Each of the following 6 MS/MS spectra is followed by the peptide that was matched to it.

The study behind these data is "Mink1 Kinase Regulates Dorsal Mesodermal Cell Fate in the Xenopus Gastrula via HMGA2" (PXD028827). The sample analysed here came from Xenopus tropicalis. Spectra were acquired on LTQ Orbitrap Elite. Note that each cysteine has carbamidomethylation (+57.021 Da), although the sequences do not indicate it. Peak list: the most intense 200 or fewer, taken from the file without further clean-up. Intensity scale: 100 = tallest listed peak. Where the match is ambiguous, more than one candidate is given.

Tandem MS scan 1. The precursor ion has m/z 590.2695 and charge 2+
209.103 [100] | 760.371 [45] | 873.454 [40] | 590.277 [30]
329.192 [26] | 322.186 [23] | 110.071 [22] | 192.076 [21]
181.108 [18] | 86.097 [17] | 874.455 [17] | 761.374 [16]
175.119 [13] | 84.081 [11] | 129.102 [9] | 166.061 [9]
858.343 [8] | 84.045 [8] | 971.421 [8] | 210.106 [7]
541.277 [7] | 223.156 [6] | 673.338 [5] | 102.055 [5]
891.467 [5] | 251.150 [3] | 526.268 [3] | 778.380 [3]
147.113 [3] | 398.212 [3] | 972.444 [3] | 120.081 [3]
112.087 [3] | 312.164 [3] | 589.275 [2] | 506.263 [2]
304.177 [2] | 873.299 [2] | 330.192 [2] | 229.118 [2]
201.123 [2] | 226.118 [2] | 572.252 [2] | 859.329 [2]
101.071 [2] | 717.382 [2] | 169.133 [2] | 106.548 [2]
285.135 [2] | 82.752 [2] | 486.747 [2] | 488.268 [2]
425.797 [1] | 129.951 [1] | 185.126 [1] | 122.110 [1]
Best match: AHISFQS[+79.9663]PGR
Probability: 0.99
Modifications: phosphorylation on S7
Theoretical neutral mass: 1178.5234 Da
Share of listed intensity explained: 76%
Order not fixed by the main ion series: A1-H2, S4-S7, P8-G9
Fragment annotation: 84.045 (imm Q-NH3); 86.097 (imm L/I); 101.071 (imm Q); 110.071 (imm H); 112.087 (imm R-NH3); 120.081 (imm F); 175.119 (y1); 181.108 (a2); 201.123 (internal-IS); 209.103 (b2); 210.106 (b2 iso1); 223.156 (internal-HI-CO); 251.150 (internal-HI); 304.177 (b3-H2O); 312.164 (y3-NH3); 322.186 (b3); 329.192 (y3); 330.192 (y3 iso1); 398.212 (y4-H3PO4); 526.268 (y5-H3PO4); 541.277 (precursor-H3PO4²⁺); 673.338 (y6-H3PO4); 760.371 (y7-H3PO4); 761.374 (y7-H3PO4 iso1); 858.343 (y7); 873.454 (y8-H3PO4); 874.455 (y8-H3PO4 iso1); 971.421 (y8)

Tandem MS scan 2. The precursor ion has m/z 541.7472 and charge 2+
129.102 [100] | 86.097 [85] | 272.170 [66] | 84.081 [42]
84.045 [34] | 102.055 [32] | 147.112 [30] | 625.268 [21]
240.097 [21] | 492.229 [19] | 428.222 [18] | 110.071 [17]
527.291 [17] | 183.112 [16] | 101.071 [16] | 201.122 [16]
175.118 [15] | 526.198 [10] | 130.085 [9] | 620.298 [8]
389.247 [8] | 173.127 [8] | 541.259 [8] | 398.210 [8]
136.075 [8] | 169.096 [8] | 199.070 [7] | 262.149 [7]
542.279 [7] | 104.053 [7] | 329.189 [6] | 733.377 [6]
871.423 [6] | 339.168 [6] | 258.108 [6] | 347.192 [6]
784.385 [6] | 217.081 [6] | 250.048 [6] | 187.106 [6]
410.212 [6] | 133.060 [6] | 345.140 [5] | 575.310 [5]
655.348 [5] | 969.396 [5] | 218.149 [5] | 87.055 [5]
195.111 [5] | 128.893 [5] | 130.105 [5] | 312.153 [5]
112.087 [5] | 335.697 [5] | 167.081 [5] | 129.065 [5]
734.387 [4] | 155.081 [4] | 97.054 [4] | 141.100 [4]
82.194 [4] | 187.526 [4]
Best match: LSEQVSS[+79.9663]PR
Probability: 0.90
Other candidates: LSEQVS[+79.9663]SPR - 0.05
Modifications: phosphorylation on S7
Theoretical neutral mass: 1081.4805 Da
Share of listed intensity explained: 47%
Order not fixed by the main ion series: E3-Q4, S6-S7
Fragment annotation (top candidate): 84.045 (imm E-H2O); 86.097 (imm L/I); 101.071 (imm Q); 102.055 (imm E); 112.087 (imm R-NH3); 173.127 (a2); 175.118 (y1); 183.112 (b2-H2O); 201.122 (b2); 272.170 (y2); 312.153 (b3-H2O); 345.140 (internal-SEQ); 428.222 (y4-H3PO4); 526.198 (y4); 527.291 (y5-H3PO4); 625.268 (y5); 655.348 (y6-H3PO4); 784.385 (y7-H3PO4); 871.423 (y8-H3PO4); 969.396 (y8)

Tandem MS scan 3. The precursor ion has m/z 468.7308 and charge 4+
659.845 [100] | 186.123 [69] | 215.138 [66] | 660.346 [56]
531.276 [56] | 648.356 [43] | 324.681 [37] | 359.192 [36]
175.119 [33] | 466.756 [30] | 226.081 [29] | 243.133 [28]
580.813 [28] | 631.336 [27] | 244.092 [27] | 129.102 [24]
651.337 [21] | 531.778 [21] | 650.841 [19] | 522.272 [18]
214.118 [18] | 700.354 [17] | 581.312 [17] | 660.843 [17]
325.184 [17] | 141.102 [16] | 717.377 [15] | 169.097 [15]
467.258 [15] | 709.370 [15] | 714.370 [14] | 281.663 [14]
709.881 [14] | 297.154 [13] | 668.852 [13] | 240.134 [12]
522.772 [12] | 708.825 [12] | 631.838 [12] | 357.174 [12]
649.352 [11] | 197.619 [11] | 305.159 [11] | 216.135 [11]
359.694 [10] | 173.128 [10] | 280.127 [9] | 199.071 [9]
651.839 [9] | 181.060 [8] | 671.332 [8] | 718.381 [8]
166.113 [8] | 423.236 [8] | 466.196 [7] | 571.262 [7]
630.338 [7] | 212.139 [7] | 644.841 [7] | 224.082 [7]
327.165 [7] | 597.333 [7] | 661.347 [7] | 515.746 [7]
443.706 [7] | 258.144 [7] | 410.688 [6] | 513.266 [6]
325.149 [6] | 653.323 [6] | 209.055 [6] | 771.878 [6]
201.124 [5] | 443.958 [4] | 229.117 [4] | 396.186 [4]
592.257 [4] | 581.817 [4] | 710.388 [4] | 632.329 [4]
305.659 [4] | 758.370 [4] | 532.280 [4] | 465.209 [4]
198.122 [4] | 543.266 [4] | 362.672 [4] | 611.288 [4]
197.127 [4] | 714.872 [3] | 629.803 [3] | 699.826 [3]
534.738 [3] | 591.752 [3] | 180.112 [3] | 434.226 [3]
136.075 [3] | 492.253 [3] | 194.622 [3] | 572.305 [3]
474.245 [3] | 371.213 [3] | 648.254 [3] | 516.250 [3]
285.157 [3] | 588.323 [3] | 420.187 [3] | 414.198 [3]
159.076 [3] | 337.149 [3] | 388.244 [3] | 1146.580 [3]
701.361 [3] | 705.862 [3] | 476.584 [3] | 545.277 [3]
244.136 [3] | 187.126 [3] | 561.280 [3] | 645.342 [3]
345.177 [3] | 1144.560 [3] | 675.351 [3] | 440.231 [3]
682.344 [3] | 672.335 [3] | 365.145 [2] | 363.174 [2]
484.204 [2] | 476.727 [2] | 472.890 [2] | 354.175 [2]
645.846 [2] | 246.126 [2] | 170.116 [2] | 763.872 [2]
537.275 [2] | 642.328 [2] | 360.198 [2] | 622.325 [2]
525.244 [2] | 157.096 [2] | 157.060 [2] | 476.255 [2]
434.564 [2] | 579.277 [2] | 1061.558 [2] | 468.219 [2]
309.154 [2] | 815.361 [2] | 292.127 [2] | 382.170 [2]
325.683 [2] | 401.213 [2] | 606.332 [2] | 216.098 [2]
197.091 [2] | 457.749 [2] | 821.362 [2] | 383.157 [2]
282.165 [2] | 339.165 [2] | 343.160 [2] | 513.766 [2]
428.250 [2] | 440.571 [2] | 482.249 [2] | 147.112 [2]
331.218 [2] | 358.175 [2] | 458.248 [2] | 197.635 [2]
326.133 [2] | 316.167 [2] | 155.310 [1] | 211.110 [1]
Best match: IENVGTVESKS[+79.9663]PYGRR
Probability: 0.99
Modifications: phosphorylation on S11
Theoretical neutral mass: 1870.8938 Da
Share of listed intensity explained: 68%
Order not fixed by the main ion series: I1-E2, V7-E8, S9-K10, P12-Y13
Fragment annotation: 129.102 (internal-VG-CO); 136.075 (imm Y); 157.096 (internal-VG); 159.076 (internal-GT); 166.113 (y2²⁺); 173.128 (internal-TV-CO); 175.119 (y1); 186.123 (internal-NV-CO); 187.126 (internal-NV-CO iso1); 194.622 (y3²⁺); 198.122 (internal-SK-H2O); 201.124 (internal-TV); 211.110 (internal-VE-H2O); 214.118 (internal-NV); 215.138 (a2); 216.098 (internal-EN-CO); 216.135 (internal-SK); 226.081 (internal-EN-H2O); 229.117 (internal-VE); 240.134 (internal-VGT-H2O); 243.133 (b2); 244.092 (internal-EN); 244.136 (b2 iso1); 258.144 (internal-VGT); 316.167 (y5-NH3²⁺); 324.681 (y5²⁺); 325.149 (internal-ENV-H2O); 325.184 (y5²⁺ iso1); 325.683 (y5²⁺ iso2); 327.165 (internal-ESK-H2O); 331.218 (y2); 339.165 (b3-H2O); 343.160 (internal-ENV); 345.177 (internal-ESK); 357.174 (b3); 358.175 (b3 iso1); 359.192 (y6-H3PO4²⁺); 359.694 (y6-H3PO4²⁺ iso1); 360.198 (y6-H3PO4²⁺ iso2); 371.213 (y3-NH3); 388.244 (y3); 423.236 (y7-H3PO4²⁺); 466.756 (y8-H3PO4²⁺); 467.258 (y8-H3PO4²⁺ iso1); 472.890 (y12³⁺); 474.245 (internal-PYGR); 513.266 (b5); 515.746 (y8²⁺); 516.250 (y8²⁺ iso1); 531.276 (y9-H3PO4²⁺); 531.778 (y9-H3PO4²⁺ iso1); 532.280 (y9-H3PO4²⁺ iso2); 571.262 (y9-H2O²⁺); 580.813 (y10-H3PO4²⁺); 581.312 (y10-H3PO4²⁺ iso1); 581.817 (y10-H3PO4²⁺ iso2); 629.803 (y10²⁺); 631.336 (y5-NH3); 632.329 (y5-NH3 iso1); 648.356 (y5); 649.352 (y5 iso1); 659.845 (y12-H3PO4²⁺); 660.346 (y12-H3PO4²⁺ iso1); 660.843 (y12-H3PO4²⁺ iso2); 661.347 (y12-H3PO4²⁺ iso3); 671.332 (y11-H2O²⁺); 699.826 (y12-H2O²⁺); 708.825 (y12²⁺); 709.370 (y13-H3PO4²⁺); 709.881 (y13-H3PO4²⁺ iso1); 710.388 (y13-H3PO4²⁺ iso2); 717.377 (y6-H3PO4); 718.381 (y6-H3PO4 iso1); 758.370 (y13²⁺); 815.361 (y6); 1061.558 (y9-H3PO4)

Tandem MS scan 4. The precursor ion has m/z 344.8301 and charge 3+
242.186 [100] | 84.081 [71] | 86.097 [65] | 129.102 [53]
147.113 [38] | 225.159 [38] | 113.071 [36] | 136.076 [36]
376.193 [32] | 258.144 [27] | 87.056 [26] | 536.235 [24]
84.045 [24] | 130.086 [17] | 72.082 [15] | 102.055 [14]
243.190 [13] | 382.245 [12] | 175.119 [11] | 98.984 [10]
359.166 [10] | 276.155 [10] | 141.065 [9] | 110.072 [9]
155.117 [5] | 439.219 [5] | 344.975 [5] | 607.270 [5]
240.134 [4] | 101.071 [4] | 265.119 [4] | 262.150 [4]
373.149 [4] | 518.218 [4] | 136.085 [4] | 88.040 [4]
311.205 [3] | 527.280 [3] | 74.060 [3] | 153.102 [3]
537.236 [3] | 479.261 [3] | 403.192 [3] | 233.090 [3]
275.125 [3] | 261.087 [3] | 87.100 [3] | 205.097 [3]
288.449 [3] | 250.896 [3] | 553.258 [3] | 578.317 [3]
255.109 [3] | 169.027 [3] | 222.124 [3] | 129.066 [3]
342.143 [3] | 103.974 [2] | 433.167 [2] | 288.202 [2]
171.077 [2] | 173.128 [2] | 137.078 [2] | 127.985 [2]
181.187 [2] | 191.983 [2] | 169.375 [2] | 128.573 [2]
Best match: KLS[+79.9663]ANYEK
Probability: 0.99
Modifications: phosphorylation on S3
Theoretical neutral mass: 1031.4689 Da
Share of listed intensity explained: 71%
Order not fixed by the main ion series: K1-L2
Fragment annotation: 74.060 (y1²⁺); 84.045 (imm E-H2O); 84.081 (imm K-NH3); 86.097 (imm L/I); 87.056 (imm N); 87.100 (imm L/I iso1); 102.055 (imm E); 129.102 (y1-H2O); 130.086 (y1-NH3); 136.076 (imm Y); 137.078 (imm Y iso1); 147.113 (y1); 205.097 (b3²⁺); 225.159 (b2-NH3); 242.186 (b2); 243.190 (b2 iso1); 258.144 (y2-H2O); 276.155 (y2); 311.205 (b3-H3PO4); 382.245 (b4-H3PO4); 439.219 (y3); 536.235 (y4-NH3); 537.236 (y4-NH3 iso1); 553.258 (y4); 607.270 (y5-NH3)

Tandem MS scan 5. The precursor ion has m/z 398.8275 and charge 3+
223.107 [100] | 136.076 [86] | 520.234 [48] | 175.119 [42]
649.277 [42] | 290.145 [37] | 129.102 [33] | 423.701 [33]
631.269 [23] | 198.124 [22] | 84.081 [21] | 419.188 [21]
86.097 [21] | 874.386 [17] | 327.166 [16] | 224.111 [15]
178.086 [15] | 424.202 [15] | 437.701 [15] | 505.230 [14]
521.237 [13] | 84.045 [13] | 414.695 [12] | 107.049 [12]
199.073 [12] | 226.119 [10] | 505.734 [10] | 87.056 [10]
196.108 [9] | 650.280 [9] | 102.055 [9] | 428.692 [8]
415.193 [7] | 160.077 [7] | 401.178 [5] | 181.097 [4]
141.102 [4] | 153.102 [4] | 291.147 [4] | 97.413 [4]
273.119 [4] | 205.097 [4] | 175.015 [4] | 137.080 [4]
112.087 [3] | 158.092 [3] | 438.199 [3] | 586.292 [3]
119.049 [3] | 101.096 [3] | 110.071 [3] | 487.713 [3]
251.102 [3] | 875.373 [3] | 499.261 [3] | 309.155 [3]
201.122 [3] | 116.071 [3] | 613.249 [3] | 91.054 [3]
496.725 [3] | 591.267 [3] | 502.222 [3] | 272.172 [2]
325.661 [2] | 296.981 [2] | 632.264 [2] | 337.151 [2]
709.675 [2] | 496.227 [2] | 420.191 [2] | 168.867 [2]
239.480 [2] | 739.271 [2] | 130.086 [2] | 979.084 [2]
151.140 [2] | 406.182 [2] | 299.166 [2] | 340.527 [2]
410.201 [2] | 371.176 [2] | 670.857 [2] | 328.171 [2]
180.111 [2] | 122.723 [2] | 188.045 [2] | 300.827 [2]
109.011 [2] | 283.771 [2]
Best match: SYS[+79.9663]KETEDR
Probability: 0.99
Modifications: phosphorylation on S3
Theoretical neutral mass: 1193.4602 Da
Share of listed intensity explained: 63%
Order not fixed by the main ion series: S1-Y2, S3-K4
Fragment annotation: 84.045 (imm E-H2O); 84.081 (imm K-NH3); 102.055 (imm E); 112.087 (imm R-NH3); 136.076 (imm Y); 137.080 (imm Y iso1); 158.092 (y1-NH3); 175.119 (y1); 223.107 (a2); 224.111 (a2 iso1); 251.102 (b2); 273.119 (y2-NH3); 290.145 (y2); 291.147 (y2 iso1); 401.178 (y3-H2O); 419.188 (y3); 420.191 (y3 iso1); 423.701 (y7-H3PO4²⁺); 424.202 (y7-H3PO4²⁺ iso1); 502.222 (y4-H2O); 505.230 (y8-H3PO4²⁺); 505.734 (y8-H3PO4²⁺ iso1); 520.234 (y4); 521.237 (y4 iso1); 631.269 (y5-H2O); 632.264 (y5-H2O iso1); 649.277 (y5); 650.280 (y5 iso1)

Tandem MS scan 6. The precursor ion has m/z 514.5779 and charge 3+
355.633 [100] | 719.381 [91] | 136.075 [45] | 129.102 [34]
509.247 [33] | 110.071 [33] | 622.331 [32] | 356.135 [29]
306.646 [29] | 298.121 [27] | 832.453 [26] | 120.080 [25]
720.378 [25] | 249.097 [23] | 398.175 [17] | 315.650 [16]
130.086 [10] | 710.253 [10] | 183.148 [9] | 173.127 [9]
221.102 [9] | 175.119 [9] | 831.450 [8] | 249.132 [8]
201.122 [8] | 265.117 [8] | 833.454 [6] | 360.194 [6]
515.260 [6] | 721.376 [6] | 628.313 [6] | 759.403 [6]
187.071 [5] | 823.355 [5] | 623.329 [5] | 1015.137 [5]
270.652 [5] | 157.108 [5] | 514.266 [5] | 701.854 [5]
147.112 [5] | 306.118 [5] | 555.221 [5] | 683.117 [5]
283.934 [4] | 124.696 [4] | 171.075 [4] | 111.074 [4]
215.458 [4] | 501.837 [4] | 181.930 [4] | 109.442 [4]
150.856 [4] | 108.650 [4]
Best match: RRS[+79.9663]DDIPLGNYR
Probability: 0.99
Modifications: phosphorylation on S3
Theoretical neutral mass: 1540.7148 Da
Share of listed intensity explained: 61%
Order not fixed by the main ion series: S3-D4, G9-Y11
Fragment annotation: 136.075 (imm Y); 157.108 (b2²⁺); 175.119 (y1); 249.132 (b4-H3PO4²⁺); 298.121 (b4²⁺); 306.646 (b5-H3PO4²⁺); 355.633 (b5²⁺); 356.135 (b5²⁺ iso1); 360.194 (y6²⁺); 509.247 (y4); 622.331 (y5); 623.329 (y5 iso1); 710.253 (b5); 719.381 (y6); 720.378 (y6 iso1); 721.376 (y6 iso2); 823.355 (b6); 832.453 (y7); 833.454 (y7 iso1)